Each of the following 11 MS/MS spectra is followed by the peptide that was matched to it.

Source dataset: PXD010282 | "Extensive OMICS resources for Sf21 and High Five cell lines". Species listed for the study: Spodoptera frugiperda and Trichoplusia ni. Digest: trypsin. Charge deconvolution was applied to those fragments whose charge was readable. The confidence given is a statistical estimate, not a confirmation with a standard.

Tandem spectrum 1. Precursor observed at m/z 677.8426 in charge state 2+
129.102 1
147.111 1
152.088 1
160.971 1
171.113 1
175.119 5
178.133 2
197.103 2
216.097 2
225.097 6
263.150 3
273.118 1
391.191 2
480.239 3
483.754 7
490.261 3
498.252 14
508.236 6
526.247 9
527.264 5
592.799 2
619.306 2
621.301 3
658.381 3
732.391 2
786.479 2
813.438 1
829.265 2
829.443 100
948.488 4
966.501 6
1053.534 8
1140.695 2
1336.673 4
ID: LGMSHPLEVSER (prob. 99%)
Annotation: 171.113: b_2; 175.119: y_1; 197.103: internal-SH-CO; 225.097: internal-SH; 391.191: y_3; 483.754: y_8^2+; 490.261: y_4; 498.252: a_5; 508.236: b_5-H2O; 526.247: b_5; 527.264: y_9^2+; 619.306: y_5; 621.301: y_11^2+; 732.391: y_6; 829.443: y_7; 948.488: y_8-H2O; 966.501: y_8; 1053.534: y_9

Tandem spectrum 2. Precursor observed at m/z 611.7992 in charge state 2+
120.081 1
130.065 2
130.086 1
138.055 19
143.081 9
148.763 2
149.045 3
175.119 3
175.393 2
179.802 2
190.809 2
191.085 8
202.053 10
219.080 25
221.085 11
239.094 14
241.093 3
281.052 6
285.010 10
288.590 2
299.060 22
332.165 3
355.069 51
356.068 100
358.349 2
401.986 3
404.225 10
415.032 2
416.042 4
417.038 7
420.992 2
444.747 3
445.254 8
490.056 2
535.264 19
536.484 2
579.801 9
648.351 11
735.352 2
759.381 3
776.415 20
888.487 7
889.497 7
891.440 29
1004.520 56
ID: AM(ox)LDQLMGTAR (prob. 99%)
Annotation: 175.119: y_1; 191.085: a_2; 219.080: b_2; 332.165: b_3; 404.225: y_4; 535.264: y_5; 579.801: prec-CH4SO^2+; 648.351: y_6; 759.381: y_7-NH3; 776.415: y_7; 891.440: y_8; 1004.520: y_9

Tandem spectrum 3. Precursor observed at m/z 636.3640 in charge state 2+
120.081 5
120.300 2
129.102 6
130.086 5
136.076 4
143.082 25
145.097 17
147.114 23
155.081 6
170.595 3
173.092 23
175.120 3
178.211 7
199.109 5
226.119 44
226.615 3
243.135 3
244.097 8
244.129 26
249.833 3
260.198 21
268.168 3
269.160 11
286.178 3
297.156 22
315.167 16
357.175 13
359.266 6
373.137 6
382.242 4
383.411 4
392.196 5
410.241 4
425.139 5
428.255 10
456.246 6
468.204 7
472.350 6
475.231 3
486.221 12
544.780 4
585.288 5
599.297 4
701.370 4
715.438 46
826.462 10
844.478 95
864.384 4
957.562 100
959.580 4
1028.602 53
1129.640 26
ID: AATALENELVLK (prob. 99%)
Annotation: 129.102: y_1-H2O; 130.086: y_1-NH3; 143.082: b_2; 145.097: internal-AT-CO; 147.114: y_1; 155.081: internal-AT-H2O; 173.092: internal-AT; 226.119: b_3-H2O; 243.135: internal-LE; 244.129: b_3; 260.198: y_2; 268.168: internal-TAL-H2O; 286.178: internal-TAL; 297.156: b_4-H2O; 315.167: b_4; 357.175: internal-LEN; 359.266: y_3; 373.137: internal-ENE; 410.241: b_5-H2O; 428.255: b_5; 456.246: internal-NELV; 472.350: y_4; 486.221: internal-LENE; 715.438: y_6; 826.462: y_7-H2O; 844.478: y_7; 957.562: y_8; 1028.602: y_9; 1129.640: y_10

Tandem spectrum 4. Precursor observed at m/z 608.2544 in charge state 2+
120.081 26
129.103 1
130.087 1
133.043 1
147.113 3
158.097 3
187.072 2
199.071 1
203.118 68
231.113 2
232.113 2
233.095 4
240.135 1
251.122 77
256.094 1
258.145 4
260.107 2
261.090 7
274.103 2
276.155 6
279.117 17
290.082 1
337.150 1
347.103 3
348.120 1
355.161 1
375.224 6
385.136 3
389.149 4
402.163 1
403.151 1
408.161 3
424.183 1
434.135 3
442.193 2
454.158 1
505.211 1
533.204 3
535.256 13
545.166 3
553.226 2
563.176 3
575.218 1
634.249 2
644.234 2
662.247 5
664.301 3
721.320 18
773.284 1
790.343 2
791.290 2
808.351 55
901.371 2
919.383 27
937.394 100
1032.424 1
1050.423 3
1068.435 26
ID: FMESGEC(cam)VEK (prob. 99%)
Annotation: 120.081: imm. F; 129.103: y_1-H2O; 130.087: y_1-NH3; 133.043: imm. C(cam); 147.113: y_1; 187.072: internal-GE; 232.113: internal-C(cam)V-CO; 233.095: internal-ME-CO; 251.122: a_2; 256.094: internal-ESG-H2O; 258.145: y_2-H2O; 260.107: internal-C(cam)V; 261.090: internal-ME; 274.103: internal-ESG; 276.155: y_2; 279.117: b_2; 290.082: internal-EC(cam); 347.103: internal-GEC(cam); 348.120: internal-MES; 375.224: y_3; 389.149: internal-EC(cam)V; 408.161: b_3; 434.135: internal-SGEC(cam); 535.256: y_4; 664.301: y_5; 721.320: y_6; 790.343: y_7-H2O; 808.351: y_7; 919.383: y_8-H2O; 937.394: y_8; 1050.423: y_9-H2O; 1068.435: y_9

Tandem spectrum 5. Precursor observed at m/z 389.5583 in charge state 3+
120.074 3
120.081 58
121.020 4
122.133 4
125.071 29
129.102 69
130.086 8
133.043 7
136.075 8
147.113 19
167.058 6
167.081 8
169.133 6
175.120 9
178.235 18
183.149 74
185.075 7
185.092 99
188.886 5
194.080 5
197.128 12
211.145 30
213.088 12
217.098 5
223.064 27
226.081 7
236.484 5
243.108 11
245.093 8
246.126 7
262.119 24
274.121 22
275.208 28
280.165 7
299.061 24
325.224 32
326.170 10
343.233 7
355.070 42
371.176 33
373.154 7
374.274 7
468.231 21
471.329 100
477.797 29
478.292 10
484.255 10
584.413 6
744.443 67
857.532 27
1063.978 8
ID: DPPIC(cam)IPVKK (prob. 99%)
Annotation: 129.102: y_1-H2O; 130.086: y_1-NH3; 133.043: imm. C(cam); 147.113: y_1; 185.092: a_2; 213.088: b_2; 275.208: y_2; 325.224: internal-PVK; 371.176: internal-PIC(cam); 374.274: y_3; 468.231: internal-PPIC(cam); 471.329: y_4; 477.797: y_8^2+; 484.255: internal-PIC(cam)I; 584.413: y_5; 744.443: y_6; 857.532: y_7

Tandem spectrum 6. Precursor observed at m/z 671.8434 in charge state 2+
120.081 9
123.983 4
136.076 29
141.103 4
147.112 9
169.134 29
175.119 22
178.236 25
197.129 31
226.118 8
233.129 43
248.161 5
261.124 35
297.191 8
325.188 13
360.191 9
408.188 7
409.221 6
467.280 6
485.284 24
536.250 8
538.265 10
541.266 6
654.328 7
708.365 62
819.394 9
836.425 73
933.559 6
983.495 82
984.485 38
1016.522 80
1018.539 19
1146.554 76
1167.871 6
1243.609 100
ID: VPYFQGLEYAR (prob. 99%)
Annotation: 120.081: imm. F; 136.076: imm. Y; 169.134: a_2; 175.119: y_1; 197.129: b_2; 233.129: internal-PY-CO; 261.124: internal-PY; 360.191: b_3; 409.221: y_3; 536.250: internal-PYFQ; 538.265: y_4; 708.365: y_6; 819.394: y_7-NH3; 836.425: y_7; 983.495: y_8; 1146.554: y_9; 1243.609: y_10

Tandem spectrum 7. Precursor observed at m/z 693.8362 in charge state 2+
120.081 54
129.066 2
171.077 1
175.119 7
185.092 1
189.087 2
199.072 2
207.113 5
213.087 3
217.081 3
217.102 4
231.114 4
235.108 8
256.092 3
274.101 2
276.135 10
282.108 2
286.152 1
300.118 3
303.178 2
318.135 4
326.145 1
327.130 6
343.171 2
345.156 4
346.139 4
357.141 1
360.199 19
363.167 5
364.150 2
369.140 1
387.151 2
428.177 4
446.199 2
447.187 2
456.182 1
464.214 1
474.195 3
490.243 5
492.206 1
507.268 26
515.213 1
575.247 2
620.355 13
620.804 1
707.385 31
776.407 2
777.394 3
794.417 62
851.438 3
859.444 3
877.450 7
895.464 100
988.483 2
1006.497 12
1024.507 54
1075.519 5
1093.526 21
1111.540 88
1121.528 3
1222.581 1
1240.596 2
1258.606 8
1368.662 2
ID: GAFSETSSLFGQR (prob. 99%)
Annotation: 120.081: imm. F; 129.066: b_2; 171.077: internal-TS-H2O; 175.119: y_1; 189.087: internal-TS; 199.072: internal-SE-H2O; 207.113: internal-FS-CO; 217.081: internal-SE; 235.108: internal-FS; 276.135: b_3; 286.152: y_2-NH3; 303.178: y_2; 343.171: y_3-NH3; 345.156: b_4-H2O; 346.139: internal-FSE-H2O; 360.199: y_3; 363.167: b_4; 364.150: internal-FSE; 464.214: a_5; 474.195: b_5-H2O; 490.243: y_4-NH3; 492.206: b_5; 507.268: y_4; 575.247: b_6-H2O; 620.355: y_5; 620.804: y_11-H2O^2+; 707.385: y_6; 776.407: y_7-H2O; 777.394: y_7-NH3; 794.417: y_7; 877.450: y_8-H2O; 895.464: y_8; 1006.497: y_9-H2O; 1024.507: y_9; 1093.526: y_10-H2O; 1111.540: y_10; 1240.596: y_11-H2O; 1258.606: y_11

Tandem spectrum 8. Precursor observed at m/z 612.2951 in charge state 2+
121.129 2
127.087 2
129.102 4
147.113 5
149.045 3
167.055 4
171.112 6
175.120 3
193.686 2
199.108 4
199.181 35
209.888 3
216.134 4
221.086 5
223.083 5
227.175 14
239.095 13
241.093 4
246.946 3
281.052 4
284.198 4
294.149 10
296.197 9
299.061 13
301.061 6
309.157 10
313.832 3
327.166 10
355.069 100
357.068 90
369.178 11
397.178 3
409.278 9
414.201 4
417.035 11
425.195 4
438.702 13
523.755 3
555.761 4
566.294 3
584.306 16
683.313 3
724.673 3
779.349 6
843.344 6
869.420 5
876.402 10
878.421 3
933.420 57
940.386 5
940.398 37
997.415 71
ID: LLGPC(cam)M(ox)EIM(ox)K (prob. 99%)
Annotation: 129.102: y_1-H2O; 147.113: y_1; 199.181: a_2; 227.175: b_2; 284.198: b_3; 294.149: y_2; 683.313: y_5; 779.349: y_6-CH4SO; 843.344: y_6; 876.402: y_7-CH4SO; 933.420: y_8-CH4SO; 940.398: y_7; 997.415: y_8

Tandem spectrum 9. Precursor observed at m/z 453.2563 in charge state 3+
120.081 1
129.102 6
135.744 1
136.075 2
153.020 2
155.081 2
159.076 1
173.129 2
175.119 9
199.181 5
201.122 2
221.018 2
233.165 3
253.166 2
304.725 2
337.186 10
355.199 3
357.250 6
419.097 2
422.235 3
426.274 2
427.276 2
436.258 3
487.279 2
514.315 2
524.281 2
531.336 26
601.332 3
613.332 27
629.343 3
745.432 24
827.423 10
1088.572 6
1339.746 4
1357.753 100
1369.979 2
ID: IRDLDVDSIRR (prob. 99%)
Annotation: 175.119: y_1; 253.166: b_2-NH3; 427.276: y_3-NH3; 487.279: y_8^2+; 514.315: y_4-NH3; 531.336: y_4; 613.332: b_5; 629.343: y_5-NH3; 745.432: y_6; 827.423: b_7; 1088.572: y_9; 1357.753: prec

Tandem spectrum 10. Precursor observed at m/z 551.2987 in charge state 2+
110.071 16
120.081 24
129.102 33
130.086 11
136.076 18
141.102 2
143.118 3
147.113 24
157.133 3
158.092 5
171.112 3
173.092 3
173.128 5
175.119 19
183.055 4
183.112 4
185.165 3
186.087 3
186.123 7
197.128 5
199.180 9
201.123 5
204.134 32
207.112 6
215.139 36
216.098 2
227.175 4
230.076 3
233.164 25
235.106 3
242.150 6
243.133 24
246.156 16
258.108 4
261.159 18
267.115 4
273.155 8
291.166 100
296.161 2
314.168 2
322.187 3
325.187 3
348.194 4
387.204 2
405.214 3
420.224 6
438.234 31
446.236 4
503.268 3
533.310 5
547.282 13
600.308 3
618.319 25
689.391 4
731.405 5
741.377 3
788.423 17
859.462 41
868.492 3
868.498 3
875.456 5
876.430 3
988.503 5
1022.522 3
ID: LEAGLATAEAR (prob. 99%)
Annotation: 158.092: y_1-NH3; 175.119: y_1; 215.139: a_2; 242.150: internal-AGL; 243.133: b_2; 246.156: y_2; 258.108: internal-EAG; 296.161: b_3-H2O; 314.168: b_3; 446.236: y_4; 547.282: y_5; 600.308: y_6-H2O; 618.319: y_6; 731.405: y_7; 788.423: y_8; 859.462: y_9; 988.503: y_10

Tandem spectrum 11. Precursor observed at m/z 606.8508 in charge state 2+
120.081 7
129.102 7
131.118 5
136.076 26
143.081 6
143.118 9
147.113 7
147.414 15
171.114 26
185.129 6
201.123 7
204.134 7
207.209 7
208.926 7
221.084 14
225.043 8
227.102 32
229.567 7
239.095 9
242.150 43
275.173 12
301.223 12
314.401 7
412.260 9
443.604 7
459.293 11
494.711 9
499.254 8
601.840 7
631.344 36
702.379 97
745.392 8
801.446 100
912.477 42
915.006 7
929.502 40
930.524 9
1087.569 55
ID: VAIQVAGDIAAGK (prob. 99%)
Annotation: 129.102: y_1-H2O; 143.081: internal-AA; 143.118: a_2; 147.113: y_1; 171.114: b_2; 185.129: internal-AI; 204.134: y_2; 242.150: internal-IQ; 275.173: y_3; 412.260: b_4; 459.293: y_5; 631.344: y_7; 702.379: y_8; 801.446: y_9; 912.477: y_10-NH3; 929.502: y_10